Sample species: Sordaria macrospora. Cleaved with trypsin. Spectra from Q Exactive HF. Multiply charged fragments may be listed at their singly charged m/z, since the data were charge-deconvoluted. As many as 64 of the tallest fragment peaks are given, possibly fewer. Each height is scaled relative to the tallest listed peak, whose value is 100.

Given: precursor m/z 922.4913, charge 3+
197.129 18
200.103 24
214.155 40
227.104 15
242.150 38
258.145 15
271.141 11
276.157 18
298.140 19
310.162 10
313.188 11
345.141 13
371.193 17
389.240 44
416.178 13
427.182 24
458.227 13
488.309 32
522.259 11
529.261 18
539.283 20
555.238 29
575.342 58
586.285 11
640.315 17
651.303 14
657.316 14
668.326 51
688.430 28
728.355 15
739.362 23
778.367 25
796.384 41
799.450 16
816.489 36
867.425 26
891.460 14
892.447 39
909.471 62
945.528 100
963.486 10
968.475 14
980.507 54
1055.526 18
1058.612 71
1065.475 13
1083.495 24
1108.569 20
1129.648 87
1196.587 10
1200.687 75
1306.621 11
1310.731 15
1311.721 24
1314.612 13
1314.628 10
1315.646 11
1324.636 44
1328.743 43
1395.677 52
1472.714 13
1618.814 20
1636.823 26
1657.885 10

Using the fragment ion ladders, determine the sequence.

A neutral mass of 2764.452 Da follows from the precursor at m/z 922.4913 with charge 3+.

y series | from C-terminus | start H2O + H+ (19.018):
y2 276.157: +257.139 = possibly E + K, or R + T (order not shown)
y3 389.240: +113.083 = L/I
y4 488.309: +99.069 = V
y5 575.342: +87.033 = S
y6 688.430: +113.088 = L/I
y7 816.489: +128.059 = Q
y8 945.528: +129.039 = E
y9 1058.612: +113.084 = L/I
y10 1129.648: +71.036 = A
y11 1200.687: +71.039 = A
y12 1328.743: +128.056 = Q
Remaining mass between the last y ion and MH+: 1436.72 = residues left unassigned

b series, reading in from the N-terminus, initial value a proton (1.007):
b2 242.150: +241.143 = possibly L/I + Q (order not shown)
b? 539.283: +297.133 = residues left unassigned
b? 668.326: +129.043 = E
b? 796.384: +128.058 = Q
b? 909.471: +113.087 = L/I
b? 980.507: +71.036 = A
b? 1108.569: +128.062 = Q
b? 1324.636: +216.067 = possibly D + T, or E + S (order not shown)
b? 1636.823: +312.187 = a gap consistent with R + R

Across the two ladders, b 1324.636 to the complement of y 1328.743: 113.09 = L/I

Reading, N- to C-terminus: [gap 241.143][gap 297.133]EQLAQ[gap 216.067]LQAALEQLSVL[gap 257.139] (unresolved stretches are given as masses). I and L are not distinguished.

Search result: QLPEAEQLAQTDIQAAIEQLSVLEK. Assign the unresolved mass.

QL weighs 241.143, for the gap of 241.143.
PEA weighs 297.132, for the gap of 297.133.
TD weighs 216.075, for the gap of 216.067.
EK weighs 257.138, for the gap of 257.139.
Its calculated mass is 2764.449 Da, and the precursor gives 2764.452.

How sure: 0.99
Fragment matches: int AQ at 200.103, a2 at 214.155, int PE at 227.104, b2 at 242.150, y2-H2O at 258.145, int QAA at 271.141, y2 at 276.157, int PEA at 298.140, int QLA at 313.188, int QTD at 345.141, int EQL at 371.193, y3 at 389.240, int AQTD at 416.178, int PEAE at 427.182, int QTDI at 458.227, y4 at 488.309, b5-NH3 at 522.259, b5 at 539.283, y5 at 575.342, b6-NH3 at 651.303, b6 at 668.326, y6 at 688.430, b7-H2O at 778.367, b7 at 796.384, y7-NH3 at 799.450, y7 at 816.489, b8-H2O at 891.460, b8-NH3 at 892.447, b8 at 909.471, y8 at 945.528, b9-NH3 at 963.486, b9 at 980.507, y9 at 1058.612, b10 at 1108.569, y10 at 1129.648, y11 at 1200.687, b12-H2O at 1306.621, y12-H2O at 1310.731, y12-NH3 at 1311.721, b12 at 1324.636, y12 at 1328.743, b15-H2O at 1618.814, b15 at 1636.823